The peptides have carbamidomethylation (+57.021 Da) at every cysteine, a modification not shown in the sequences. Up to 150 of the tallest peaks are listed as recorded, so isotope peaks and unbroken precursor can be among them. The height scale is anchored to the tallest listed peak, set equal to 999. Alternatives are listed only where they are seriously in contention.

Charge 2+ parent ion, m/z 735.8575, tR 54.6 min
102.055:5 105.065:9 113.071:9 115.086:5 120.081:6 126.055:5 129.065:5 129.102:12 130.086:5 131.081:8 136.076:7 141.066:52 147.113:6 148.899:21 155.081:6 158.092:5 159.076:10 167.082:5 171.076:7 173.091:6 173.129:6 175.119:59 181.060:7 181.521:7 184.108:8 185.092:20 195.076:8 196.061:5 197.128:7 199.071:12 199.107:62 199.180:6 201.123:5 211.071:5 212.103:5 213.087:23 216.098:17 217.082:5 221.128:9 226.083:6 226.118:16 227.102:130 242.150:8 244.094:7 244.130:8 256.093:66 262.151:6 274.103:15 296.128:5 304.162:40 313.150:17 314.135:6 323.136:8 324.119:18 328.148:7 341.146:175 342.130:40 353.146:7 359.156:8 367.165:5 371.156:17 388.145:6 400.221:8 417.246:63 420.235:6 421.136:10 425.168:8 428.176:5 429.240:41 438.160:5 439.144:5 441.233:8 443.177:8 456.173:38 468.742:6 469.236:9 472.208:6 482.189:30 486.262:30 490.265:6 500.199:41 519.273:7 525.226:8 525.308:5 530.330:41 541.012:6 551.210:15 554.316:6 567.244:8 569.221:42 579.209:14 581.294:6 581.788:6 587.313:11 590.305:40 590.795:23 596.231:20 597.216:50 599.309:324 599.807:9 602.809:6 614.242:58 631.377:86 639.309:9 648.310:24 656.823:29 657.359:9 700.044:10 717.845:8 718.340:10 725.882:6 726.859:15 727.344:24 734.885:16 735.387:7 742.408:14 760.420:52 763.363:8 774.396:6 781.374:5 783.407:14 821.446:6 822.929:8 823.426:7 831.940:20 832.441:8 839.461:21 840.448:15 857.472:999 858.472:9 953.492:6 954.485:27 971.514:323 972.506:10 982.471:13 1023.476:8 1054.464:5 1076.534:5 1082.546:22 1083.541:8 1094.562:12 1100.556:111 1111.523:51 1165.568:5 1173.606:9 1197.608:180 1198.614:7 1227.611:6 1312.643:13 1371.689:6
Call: GTDPENPETIIER (prob. 0.99)
Modified residues: none
Precursor mass error: +0.4 ppm
Matched intensity: 83%
Order not fixed by the main ion series: G1-T2
Ions assigned: imm E (102.055), a2 (131.081), b2-H2O (141.066), y1-NH3 (158.092), b2 (159.076), y1 (175.119), internal NP-CO (184.108), internal DP-CO (185.092), internal TD-H2O (199.071), internal PE-CO (199.107), internal NP (212.103), internal DP (213.087), internal EN-CO (216.098), internal TD (217.082), internal EN-H2O (226.083), internal PE (227.102), internal EN (244.094), b3-H2O (256.093), b3 (274.103), y2 (304.162), internal TDP (314.135), internal PEN-H2O (323.136), internal DPE-H2O (324.119), internal PET (328.148), internal PEN (341.146), internal DPE (342.130), b4-H2O (353.146), b4 (371.156), y3-NH3 (400.221), y3 (417.246), y7-H2O²⁺ (420.235), y7²⁺ (429.240), internal PETI (441.233), internal TDPE (443.177), internal DPEN (456.173), b5-H2O (482.189), y8²⁺ (486.262), b5 (500.199), y4 (530.330), internal PETII (554.316), internal PENPE (567.244), y10-H2O²⁺ (590.305), y10-NH3²⁺ (590.795), b6-H2O (596.231), b6-NH3 (597.216), y10²⁺ (599.309), y10²⁺ 13C (599.807), b6 (614.242), y5 (631.377), y11-NH3²⁺ (648.310), y11²⁺ (656.823), prec-H2O²⁺ (726.859), prec-NH3²⁺ (727.344), y6-H2O (742.408), y6 (760.420), y7-H2O (839.461), y7-NH3 (840.448), y7 (857.472), y7 13C (858.472), y8-NH3 (954.485), y8 (971.514), b10 (1054.464), y9-H2O (1082.546), y9-H2O 13C (1083.541), y9 (1100.556), y10 (1197.608), y10 13C (1198.614), y11 (1312.643)

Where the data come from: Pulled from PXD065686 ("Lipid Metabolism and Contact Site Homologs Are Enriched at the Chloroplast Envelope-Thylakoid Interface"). The sample under study is from Lathyrus oleraceus. For digestion, trypsin was used. These spectra were measured on Orbitrap Eclipse.